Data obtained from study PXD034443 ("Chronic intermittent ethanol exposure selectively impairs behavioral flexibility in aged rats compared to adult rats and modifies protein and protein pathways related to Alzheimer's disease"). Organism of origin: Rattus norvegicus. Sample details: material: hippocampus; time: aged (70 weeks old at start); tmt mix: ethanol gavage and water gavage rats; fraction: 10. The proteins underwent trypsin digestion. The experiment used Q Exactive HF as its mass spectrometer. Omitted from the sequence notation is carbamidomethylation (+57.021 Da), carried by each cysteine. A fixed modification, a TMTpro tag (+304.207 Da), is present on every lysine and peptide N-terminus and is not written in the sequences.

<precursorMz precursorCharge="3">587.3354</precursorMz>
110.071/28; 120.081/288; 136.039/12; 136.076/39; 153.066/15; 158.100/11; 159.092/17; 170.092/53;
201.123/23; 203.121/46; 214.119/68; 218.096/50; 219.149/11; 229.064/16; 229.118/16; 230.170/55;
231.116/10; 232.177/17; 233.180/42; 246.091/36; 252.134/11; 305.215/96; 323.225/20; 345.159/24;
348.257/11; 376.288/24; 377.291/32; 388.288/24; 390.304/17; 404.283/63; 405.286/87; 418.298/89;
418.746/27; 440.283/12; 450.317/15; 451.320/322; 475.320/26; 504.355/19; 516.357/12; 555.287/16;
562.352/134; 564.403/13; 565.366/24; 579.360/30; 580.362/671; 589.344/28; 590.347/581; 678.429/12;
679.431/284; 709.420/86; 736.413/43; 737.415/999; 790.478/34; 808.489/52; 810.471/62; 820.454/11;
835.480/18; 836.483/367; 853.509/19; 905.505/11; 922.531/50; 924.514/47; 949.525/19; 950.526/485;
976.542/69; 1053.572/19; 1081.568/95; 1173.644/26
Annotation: y1 (451.32) | y2 (580.36) | y3 (679.43) | y4 (810.47) | y5 (924.51) | b1 (418.30) | b2 (475.32) | b3 (590.35) | b4 (737.42) | b5 (836.48) | b6 (950.53) | b7 (1081.57) | a1 (390.30) | a3 (562.35) | a4 (709.42) | a5 (808.49) | a6 (922.53) | a7 (1053.57) | int(VE-CO) (201.12) | int(MV-CO) (203.12) | int(VN) (214.12) | int(NM-CO) (218.10) | int(VE) (229.12) | int(MV) (231.12) | int(NM) (246.09) | int(VNM) (345.16) | imm. F (120.08) | tag ion (305.22)
Leading candidate: LGDFVNMVEK
ID confidence: very strong, 99%
Could also be: nothing close
Modifications: only the fixed ones | Molecular formula: C67[13C]14H132N14[15N]4O22S | Precursor error: +0.5 ppm | Cleavages seen: 9 of 9 | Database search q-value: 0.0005 | Precursor neutral mass: 1758.984 Da